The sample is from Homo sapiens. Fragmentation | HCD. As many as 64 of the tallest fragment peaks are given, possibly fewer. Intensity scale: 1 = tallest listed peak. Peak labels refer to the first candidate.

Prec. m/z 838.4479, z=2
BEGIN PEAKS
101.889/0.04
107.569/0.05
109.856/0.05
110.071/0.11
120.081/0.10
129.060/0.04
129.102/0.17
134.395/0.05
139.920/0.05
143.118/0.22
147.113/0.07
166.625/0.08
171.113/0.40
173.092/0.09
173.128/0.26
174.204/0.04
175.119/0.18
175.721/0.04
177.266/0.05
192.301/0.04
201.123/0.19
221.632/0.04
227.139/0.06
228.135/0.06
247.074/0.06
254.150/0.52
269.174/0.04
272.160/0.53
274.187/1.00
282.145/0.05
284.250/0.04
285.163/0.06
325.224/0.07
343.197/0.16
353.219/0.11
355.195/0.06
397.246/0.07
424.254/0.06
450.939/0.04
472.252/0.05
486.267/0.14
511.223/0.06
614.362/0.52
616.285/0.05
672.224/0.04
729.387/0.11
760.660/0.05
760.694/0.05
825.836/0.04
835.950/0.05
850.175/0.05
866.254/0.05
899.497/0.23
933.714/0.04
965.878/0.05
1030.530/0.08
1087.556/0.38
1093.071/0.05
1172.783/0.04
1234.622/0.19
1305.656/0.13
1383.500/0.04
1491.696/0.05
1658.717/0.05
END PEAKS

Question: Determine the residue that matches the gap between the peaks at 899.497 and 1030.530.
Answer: Gap of 131.033 observed, consistent with residue mass 131.040 for methionine (M).

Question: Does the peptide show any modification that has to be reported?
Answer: No, nothing to report.

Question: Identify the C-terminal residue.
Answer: R, that is, arginine.

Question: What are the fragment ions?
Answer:
y1: 175.119
y2: 274.187
y4: 486.267
y5: 614.362
y6: 729.387
y8: 899.497
y9: 1030.530
y10: 1087.556
y11: 1234.622
y12: 1305.656
b2: 171.113
b3: 272.160
b3-H2O: 254.150
b4-H2O: 353.219
b5-H2O: 424.254
a2: 143.118
internal-AT: 173.092
internal-TV-CO: 173.128
internal-TV: 201.123
internal-ATVA: 343.197
F immonium: 120.081

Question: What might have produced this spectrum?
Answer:
1) VATVAFGMGIDKPDVR	near certain, 99%

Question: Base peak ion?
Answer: The peak at m/z 274.187 is the ion y2, which here means the last 2 residues (VR), charge 1+.